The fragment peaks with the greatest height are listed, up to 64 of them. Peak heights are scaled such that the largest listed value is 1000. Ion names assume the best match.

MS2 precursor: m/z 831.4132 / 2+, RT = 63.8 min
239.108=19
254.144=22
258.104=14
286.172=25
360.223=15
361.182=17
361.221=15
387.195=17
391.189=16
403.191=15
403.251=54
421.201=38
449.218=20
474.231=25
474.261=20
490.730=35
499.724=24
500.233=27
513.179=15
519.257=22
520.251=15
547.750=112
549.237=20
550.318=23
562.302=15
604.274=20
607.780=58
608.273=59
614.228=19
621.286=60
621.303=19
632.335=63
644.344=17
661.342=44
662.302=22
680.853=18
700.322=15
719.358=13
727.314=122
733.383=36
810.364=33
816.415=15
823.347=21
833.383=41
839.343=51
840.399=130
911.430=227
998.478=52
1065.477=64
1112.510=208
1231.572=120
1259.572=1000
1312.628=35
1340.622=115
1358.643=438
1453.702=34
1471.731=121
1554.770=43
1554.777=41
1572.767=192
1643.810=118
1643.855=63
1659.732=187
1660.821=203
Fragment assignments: 403.251: y4; 550.318: y5; 239.108: b2; 513.179: b5; 614.228: b6; 727.314: b7; 840.399: b8; 911.430: b9; 998.478: b10; 1112.510: b11; 1259.572: b12; 1358.643: b13; 1471.731: b14; 1572.767: b15; 286.172: y3-18; 733.383: y7-18; 490.730: b10-18^2+; 547.750: b11-18^2+; 621.286: b12-18^2+; 1340.622: b13-18; 1453.702: b14-18; 1554.770: b15-18; 1231.572: a12; 360.223: internal FVL; 361.182: internal NFV
Potential peptides:
* HTC(+57.02)GGTLIASNFVLTA (confidence 99%)
PTMs: carbamidomethylation on C3; Precursor error: -7.5 ppm; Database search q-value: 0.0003; Organism: Homo sapiens; Precursor neutral mass: 1660.812 Da; Order not fixed by the main ion series: H1-T2, C3-G5

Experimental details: Protease for the digest: trypsin.